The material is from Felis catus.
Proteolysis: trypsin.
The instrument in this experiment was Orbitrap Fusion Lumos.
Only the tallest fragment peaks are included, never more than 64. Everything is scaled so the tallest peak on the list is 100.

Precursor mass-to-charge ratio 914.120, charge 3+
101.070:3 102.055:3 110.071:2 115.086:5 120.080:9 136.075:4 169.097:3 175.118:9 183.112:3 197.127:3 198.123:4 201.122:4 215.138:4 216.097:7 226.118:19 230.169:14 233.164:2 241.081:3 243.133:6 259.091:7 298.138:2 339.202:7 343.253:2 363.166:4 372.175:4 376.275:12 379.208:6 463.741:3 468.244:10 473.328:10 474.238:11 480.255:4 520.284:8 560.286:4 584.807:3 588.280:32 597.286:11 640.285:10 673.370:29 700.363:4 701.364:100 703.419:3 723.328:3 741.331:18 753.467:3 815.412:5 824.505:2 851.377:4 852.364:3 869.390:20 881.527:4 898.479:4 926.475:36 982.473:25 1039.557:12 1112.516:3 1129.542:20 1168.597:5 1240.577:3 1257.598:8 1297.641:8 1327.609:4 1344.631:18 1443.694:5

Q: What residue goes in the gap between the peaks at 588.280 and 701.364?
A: Gap: 113.084 | Match: leucine or isoleucine (L/I) | Residue mass: 113.084

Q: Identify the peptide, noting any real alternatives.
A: (+229.16)-EDNIPQLEEVSQFLQTC(+57.02)TGFR
Confidence: high

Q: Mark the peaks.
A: 175.118 (y1), 379.208 (y3), 480.255 (y4), 640.285 (y5), 741.331 (y6), 869.390 (y7), 982.473 (y8), 1129.542 (y9), 1257.598 (y10), 1344.631 (y11), 1443.694 (y12), 474.238 (b2), 588.280 (b3), 701.364 (b4), 926.475 (b6), 1039.557 (b7), 1168.597 (b8), 1297.641 (b9), 723.328 (y6-H2O), 851.377 (y7-H2O), 852.364 (y7-NH3), 1112.516 (y9-NH3), 1240.577 (y10-NH3), 1327.609 (y11-NH3), 560.286 (a3), 673.370 (a4), 898.479 (a6), 198.123 (internal-PQ-CO), 215.138 (internal-LE-CO), 216.097 (internal-SQ), 226.118 (internal-PQ), 241.081 (internal-EE-H2O), 243.133 (internal-LE), 259.091 (internal-EE), 339.202 (internal-IPQ), 363.166 (internal-SQF), 372.175 (internal-LEE), 468.244 (internal-PQLE), 597.286 (internal-PQLEE), 101.070 (immonium Q), 102.055 (immonium E), 120.080 (immonium F), 230.169 (cleaved tag)

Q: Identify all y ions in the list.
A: y1, y3, y4, y5, y6, y7, y8, y9, y10, y11 and y12.

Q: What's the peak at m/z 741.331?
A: Ion: y6. m/z: 741.331. Corresponds to the last 6 residues (TCTGFR), charge 1+.

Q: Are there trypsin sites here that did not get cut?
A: Count: 0.